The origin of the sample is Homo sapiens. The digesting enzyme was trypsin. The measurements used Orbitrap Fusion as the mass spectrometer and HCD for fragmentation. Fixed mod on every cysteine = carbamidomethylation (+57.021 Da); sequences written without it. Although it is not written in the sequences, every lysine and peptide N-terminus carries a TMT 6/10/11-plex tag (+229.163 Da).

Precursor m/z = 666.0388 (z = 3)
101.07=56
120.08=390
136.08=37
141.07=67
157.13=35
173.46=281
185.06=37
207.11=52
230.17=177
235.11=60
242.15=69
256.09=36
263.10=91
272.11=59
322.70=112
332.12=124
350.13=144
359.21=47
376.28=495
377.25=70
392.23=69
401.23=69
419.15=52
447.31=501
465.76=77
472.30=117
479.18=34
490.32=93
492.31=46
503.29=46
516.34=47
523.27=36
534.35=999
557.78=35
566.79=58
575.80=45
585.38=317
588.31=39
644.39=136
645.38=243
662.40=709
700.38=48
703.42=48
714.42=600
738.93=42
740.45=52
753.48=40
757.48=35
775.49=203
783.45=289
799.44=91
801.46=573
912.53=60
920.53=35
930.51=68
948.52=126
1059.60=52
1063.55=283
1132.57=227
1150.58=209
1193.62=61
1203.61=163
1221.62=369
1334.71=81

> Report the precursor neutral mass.
It is 1995.095 Da, since (m/z − 1.00728) × 3 gives that value.

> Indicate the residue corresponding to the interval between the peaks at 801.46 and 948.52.
Observed 147.06, residue mass 147.07, matched to phenylalanine (F).

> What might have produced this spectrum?
ELLESFDSALQSAK [confident]

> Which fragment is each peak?
- imm Q, 101.07
- imm F, 120.08
- SF-CO internal, 207.11
- cleaved tag, 230.17
- SF internal, 235.11
- LQ internal, 242.15
- FD internal, 263.10
- y4-H2O^2+, 322.70
- SFD-H2O internal, 332.12
- SFD internal, 350.13
- b1, 359.21
- y1, 376.28
- y2, 447.31
- b2, 472.30
- ESFD internal, 479.18
- y3-H2O, 516.34
- y3, 534.35
- b3, 585.38
- y4-H2O, 644.39
- y4-NH3, 645.38
- y4, 662.40
- b4, 714.42
- y5-H2O, 757.48
- y5, 775.49
- b5-H2O, 783.45
- b5, 801.46
- a6, 920.53
- b6-H2O, 930.51
- b6, 948.52
- b7, 1063.55
- b8-H2O, 1132.57
- b8, 1150.58
- a9, 1193.62
- b9-H2O, 1203.61
- b9, 1221.62
- b10, 1334.71

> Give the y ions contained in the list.
y1, y2, y3, y4 and y5.

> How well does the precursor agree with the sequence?
The deviation from the calculated m/z of 666.0383 is +0.8 ppm.

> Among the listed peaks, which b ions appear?
b1, b2, b3, b4, b5, b6, b7, b8, b9 and b10.

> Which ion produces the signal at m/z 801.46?
What appears at m/z 801.46 is b5, namely the first 5 residues (ELLES), charge 1+.